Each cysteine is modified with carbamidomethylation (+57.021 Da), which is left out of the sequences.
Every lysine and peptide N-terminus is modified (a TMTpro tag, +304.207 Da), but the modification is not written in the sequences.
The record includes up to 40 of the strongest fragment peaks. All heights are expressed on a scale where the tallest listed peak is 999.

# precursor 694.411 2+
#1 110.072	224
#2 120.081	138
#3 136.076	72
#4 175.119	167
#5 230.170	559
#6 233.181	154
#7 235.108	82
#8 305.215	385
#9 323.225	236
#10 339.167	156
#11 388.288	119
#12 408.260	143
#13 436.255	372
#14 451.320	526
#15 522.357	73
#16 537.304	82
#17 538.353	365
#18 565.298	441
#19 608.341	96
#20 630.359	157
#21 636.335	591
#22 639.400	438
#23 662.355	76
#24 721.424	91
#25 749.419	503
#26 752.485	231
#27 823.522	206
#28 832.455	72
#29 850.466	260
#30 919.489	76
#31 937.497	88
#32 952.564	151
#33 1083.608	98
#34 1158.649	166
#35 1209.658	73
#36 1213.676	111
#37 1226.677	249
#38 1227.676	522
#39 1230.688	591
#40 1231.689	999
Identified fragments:
- whole tag, 305.22
- a1, 408.26
- b1, 436.26
- y1, 451.32
- a2, 537.30
- y2, 538.35
- b2, 565.30
- a3, 608.34
- b3, 636.34
- y3, 639.40
- a4, 721.42
- b4, 749.42
- y4, 752.49
- y5, 823.52
- b5-H2O, 832.46
- b5, 850.47
- b6-H2O, 919.49
- b6, 937.50
- y6, 952.56
Matches:
  MEALTSK, 99%
Formula: C48[13C]14H108N10[15N]4O18S; Share of listed intensity explained: 50%; Bonds covered: 6 of 6; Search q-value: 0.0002; Taxon: Homo sapiens; Residues whose order the peaks leave open: none

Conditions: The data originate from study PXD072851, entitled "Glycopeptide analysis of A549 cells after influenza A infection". Sample conditions: organism: Homo sapiens; influenza A virus; strain: A549; material: cells; fraction: F13. The digest was prepared with trypsin. Fragment ions were generated by HCD.